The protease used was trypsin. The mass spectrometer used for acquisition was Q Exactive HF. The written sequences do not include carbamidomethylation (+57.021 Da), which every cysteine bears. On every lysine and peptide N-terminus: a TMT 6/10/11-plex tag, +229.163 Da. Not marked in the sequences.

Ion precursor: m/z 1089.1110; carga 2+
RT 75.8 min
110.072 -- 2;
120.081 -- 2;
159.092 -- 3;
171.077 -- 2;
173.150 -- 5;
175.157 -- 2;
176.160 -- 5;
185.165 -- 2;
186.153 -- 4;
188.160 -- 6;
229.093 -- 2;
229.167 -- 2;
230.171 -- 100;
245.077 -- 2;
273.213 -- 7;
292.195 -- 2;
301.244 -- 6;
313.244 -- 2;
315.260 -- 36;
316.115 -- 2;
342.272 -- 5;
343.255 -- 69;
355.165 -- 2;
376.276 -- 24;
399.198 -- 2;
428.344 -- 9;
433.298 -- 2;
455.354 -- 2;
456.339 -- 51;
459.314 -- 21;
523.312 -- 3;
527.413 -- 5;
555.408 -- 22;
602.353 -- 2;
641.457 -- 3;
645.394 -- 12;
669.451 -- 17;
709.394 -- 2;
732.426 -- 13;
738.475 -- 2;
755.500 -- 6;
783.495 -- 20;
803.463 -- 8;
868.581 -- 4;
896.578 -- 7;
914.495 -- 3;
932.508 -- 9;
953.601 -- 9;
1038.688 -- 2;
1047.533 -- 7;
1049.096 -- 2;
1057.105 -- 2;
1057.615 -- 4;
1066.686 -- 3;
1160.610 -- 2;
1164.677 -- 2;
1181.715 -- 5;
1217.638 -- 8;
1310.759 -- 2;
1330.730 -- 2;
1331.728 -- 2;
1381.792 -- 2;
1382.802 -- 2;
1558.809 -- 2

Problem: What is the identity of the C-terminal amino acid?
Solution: Lysine (K)

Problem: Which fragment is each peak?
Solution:
159.09 immonium W
229.09 internal-NN
230.17 whole tag
245.08 internal-DE
315.26 a1
316.12 internal-DEA
343.26 b1
376.28 y1
399.20 internal-NNLG
428.34 a2
456.34 b2
459.31 y2-64
523.31 y2
527.41 a3
555.41 b3
641.46 a4
645.39 y3-64
669.45 b4
709.39 y3
732.43 y4-64
755.50 a5
783.50 b5
803.46 y5-64
868.58 a6
896.58 b6
932.51 y6-64
953.60 b7
1038.69 a8
1047.53 y7-64
1057.11 parent-64(2+)
1057.62 parent-64(2+) 13C
1066.69 b8
1160.61 y8-64
1164.68 b9-17
1181.72 b9
1217.64 y9-64
1310.76 b10
1330.73 y10-64
1331.73 y10-64 13C
1381.79 b11
1382.80 b11 13C
1558.81 y12-64

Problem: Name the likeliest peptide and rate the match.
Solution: IIVNNLGIDEASWM[Oxidation]K, probability 99%

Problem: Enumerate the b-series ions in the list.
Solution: b1, b2, b3, b4, b5, b6, b7, b8, b9, b10 and b11.